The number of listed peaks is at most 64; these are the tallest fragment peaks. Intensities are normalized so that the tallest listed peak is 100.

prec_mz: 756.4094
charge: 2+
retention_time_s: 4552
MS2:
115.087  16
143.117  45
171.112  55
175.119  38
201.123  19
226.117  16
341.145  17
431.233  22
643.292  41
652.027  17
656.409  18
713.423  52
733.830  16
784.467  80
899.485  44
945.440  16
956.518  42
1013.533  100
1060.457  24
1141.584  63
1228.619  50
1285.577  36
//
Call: AVLSGAGGDAGPTVALR (high, 99%)
Chemical formula: C64H110N20O22; Monoisotopic mass: 1510.8104 Da; Share of listed intensity explained: 77%; Backbone bonds with an ion: 10 of 16; Protein: Peptidase M20 dimerisation domain-containing protein (CHLRE_12g560800v5, A0A2K3D5H2); Protein positions: 86-102; Taxon: Chlamydomonas reinhardtii
Peak labels:
  143.117 a2
  171.112 b2
  175.119 y1
  201.123 internal LS
  226.117 internal AGP
  341.145 internal DAGP
  656.409 y6
  713.423 y7
  784.467 y8
  899.485 y9
  956.518 y10
  1013.533 y11
  1141.584 y13
  1228.619 y14

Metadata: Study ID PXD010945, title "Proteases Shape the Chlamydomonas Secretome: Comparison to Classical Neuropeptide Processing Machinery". Sample: Chlamydomonas reinhardtii. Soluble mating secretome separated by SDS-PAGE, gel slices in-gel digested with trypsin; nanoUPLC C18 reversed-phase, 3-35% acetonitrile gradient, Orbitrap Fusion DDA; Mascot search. Conditions of this sample: material: soluble secretome of mating gametes; extract: SDS-PAGE gel slice, tryptic digest. Digestion enzyme: trypsin. Instrument used: Orbitrap Fusion.